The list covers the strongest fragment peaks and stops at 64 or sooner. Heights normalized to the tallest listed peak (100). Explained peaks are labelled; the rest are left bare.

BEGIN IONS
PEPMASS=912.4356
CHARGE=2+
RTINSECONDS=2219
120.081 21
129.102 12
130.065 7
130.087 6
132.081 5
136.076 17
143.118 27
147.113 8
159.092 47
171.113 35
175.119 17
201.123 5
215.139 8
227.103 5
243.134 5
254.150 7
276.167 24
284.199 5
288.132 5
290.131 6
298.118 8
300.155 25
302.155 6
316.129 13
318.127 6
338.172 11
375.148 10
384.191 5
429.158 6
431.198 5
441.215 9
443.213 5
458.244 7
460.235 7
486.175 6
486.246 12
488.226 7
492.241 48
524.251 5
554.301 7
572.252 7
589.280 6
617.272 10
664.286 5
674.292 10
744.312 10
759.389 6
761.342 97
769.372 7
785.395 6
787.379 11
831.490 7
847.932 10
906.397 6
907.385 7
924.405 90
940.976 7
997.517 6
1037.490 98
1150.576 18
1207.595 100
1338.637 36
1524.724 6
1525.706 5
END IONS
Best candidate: no peptide assigned
Measured neutral mass: 1822.857 Da

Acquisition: The sample comes from Homo sapiens. Sample conditions: material: cord blood serum; clinical group: HLA-conferred type 1 diabetes risk; time: birth. Enzyme: trypsin. Fragmentation was carried out by HCD, with Q Exactive HF as the instrument.